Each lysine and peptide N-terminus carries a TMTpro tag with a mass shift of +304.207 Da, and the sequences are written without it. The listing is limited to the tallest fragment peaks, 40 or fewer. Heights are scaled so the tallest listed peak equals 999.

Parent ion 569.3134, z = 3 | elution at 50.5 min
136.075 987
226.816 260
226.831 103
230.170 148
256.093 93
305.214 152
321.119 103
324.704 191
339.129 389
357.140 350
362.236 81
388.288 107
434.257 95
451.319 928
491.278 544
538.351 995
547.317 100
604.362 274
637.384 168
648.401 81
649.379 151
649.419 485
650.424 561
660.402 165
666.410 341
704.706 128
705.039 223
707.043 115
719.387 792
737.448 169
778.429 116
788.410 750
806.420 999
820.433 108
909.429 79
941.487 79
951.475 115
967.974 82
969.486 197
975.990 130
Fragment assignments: y1 (451.319), y2 (538.351), y3 (666.410), y4 (737.448), b1 (362.236), b2 (491.278), b3 (604.362), b4 (719.387), b5 (806.420), b6 (969.486), y3-H2O (648.401), y3-NH3 (649.379), y3-H2O++ (324.704), b5-H2O (788.410), b6-H2O (951.475), a5 (778.429), a6 (941.487), imm. Y (136.075), whole tag (305.214)
Potential peptides:
1. GEIDSYAQSK | 99%
Chemical formula: C62[13C]14H122N14[15N]4O25
Theoretical neutral mass: 1704.9180 Da
Backbone bonds with an ion: 9 of 9
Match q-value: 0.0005
Species: Bdellovibrio bacteriovorus

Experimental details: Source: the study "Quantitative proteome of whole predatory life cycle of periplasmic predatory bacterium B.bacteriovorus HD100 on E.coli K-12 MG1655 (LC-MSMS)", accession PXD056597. Material from Bdellovibrio bacteriovorus HD100 was analysed. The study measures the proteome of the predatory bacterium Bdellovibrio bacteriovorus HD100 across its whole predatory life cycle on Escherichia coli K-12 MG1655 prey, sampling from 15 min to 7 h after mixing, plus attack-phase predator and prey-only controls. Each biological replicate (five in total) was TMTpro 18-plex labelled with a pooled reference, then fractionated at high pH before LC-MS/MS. Protease: trypsin. The instrument was Orbitrap Fusion Lumos.